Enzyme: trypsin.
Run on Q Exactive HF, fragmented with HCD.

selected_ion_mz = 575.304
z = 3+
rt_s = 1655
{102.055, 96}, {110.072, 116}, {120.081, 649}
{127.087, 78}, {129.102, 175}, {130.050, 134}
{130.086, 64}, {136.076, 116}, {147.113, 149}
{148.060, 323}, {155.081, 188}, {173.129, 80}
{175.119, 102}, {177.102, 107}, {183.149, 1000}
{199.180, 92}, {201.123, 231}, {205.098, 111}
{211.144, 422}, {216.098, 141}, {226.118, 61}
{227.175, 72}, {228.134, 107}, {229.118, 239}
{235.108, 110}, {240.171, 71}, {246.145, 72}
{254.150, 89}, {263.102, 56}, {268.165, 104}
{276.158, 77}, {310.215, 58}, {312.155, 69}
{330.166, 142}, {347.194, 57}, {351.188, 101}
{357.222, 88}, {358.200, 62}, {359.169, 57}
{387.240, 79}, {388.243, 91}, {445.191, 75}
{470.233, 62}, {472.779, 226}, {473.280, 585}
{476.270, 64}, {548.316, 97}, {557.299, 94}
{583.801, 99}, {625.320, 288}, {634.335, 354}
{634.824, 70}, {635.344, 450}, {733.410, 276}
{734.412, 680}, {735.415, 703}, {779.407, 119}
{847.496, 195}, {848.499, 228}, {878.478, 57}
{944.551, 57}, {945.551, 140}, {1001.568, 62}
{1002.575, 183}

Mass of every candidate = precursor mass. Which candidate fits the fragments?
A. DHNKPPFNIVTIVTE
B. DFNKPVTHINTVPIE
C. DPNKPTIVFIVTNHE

B.

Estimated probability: 0.99
What each peak is:
| m/z | ion |
|---|---|
| 120.081 | immonium F |
| 634.335 | b_11^2 |
| 148.060 | y_1 |
| 625.320 | b_11-H2O^2 |
| 130.050 | y_1-H2O |
| 110.072 | immonium H |
| 235.108 | a_2 |
| 351.188 | b_6^2 |
| 583.801 | b_10^2 |
| 548.316 | int(PVTHI) |
| 102.055 | immonium E |
| 470.233 | b_8^2 |
| 358.200 | y_3 |
| 310.215 | int(VPI) |
| 263.102 | b_2 |